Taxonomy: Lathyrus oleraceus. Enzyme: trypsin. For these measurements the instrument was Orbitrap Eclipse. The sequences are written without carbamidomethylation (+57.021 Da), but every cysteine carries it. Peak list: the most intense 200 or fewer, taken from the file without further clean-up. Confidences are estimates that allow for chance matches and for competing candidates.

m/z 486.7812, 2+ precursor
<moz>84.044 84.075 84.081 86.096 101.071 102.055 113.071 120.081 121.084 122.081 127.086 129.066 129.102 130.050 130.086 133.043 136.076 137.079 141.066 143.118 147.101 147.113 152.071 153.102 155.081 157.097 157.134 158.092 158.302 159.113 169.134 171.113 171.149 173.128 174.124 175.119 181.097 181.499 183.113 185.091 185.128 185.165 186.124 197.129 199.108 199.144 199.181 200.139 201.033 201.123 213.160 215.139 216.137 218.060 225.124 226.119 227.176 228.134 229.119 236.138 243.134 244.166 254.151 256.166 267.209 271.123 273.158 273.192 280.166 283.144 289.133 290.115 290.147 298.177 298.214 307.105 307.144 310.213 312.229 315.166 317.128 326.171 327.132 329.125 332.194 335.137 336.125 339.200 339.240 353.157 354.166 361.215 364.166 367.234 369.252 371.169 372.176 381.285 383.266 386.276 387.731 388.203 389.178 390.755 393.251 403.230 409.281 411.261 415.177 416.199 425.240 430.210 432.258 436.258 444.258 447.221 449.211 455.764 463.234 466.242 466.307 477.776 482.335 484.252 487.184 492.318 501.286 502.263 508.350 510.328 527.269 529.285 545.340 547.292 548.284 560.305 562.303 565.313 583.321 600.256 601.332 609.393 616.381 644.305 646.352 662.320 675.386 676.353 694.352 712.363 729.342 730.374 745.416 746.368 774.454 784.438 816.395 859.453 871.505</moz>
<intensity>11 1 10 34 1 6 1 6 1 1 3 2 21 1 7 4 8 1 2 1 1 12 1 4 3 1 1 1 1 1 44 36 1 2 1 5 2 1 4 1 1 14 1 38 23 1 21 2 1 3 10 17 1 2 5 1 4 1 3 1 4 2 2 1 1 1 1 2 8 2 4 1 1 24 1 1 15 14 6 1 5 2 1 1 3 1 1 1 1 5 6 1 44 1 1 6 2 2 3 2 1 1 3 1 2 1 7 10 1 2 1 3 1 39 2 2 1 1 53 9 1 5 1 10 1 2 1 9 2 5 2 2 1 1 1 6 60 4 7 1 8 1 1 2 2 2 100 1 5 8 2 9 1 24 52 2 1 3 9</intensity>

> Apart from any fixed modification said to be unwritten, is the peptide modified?
No modification to report.

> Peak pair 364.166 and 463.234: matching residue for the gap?
A residue mass of 99.068, that of valine (V), matches the observed gap of 99.068.

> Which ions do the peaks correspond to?
675.386 y6, 562.303 y5, 463.234 y4, 774.454 y7, 169.134 PV-28 internal, 364.166 y3, 436.258 y8^2, 197.129 PV internal, 171.113 a2, 86.096 imm. L/I, 298.177 b3, 199.108 b2, 129.102 y1-18, 307.144 y2, 185.165 VL-28 internal, 310.213 PVL internal, 147.113 y1, 84.081 imm. K-17, 411.261 b4, 213.160 VL internal, 871.505 y8, 280.166 b3-18, 130.086 y1-17, 409.281 PVLV internal, 312.229 VLV internal, 477.776 p-18^2, 510.328 b5, 317.128 VGC internal, 289.133 y2-18, 133.043 imm. C(cam), 383.266 a4, 393.251 b4-18, 181.097 b2-18, 508.350 PVLVV internal, 218.060 GC internal, 492.318 b5-18, 416.199 VVGC internal, 171.149 VV-28 internal, 369.252 LVVG internal, 609.393 b6, 256.166 VVG internal, 199.144 VV internal, 482.335 a5, 290.115 y2-17, 157.097 VG internal, 387.731 y7^2

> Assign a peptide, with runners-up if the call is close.
  TPVLVVGCK	very strong, 99%

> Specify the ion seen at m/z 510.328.
Ion b5 is the peak at m/z 510.328: the first 5 residues (TPVLV), charge 1+.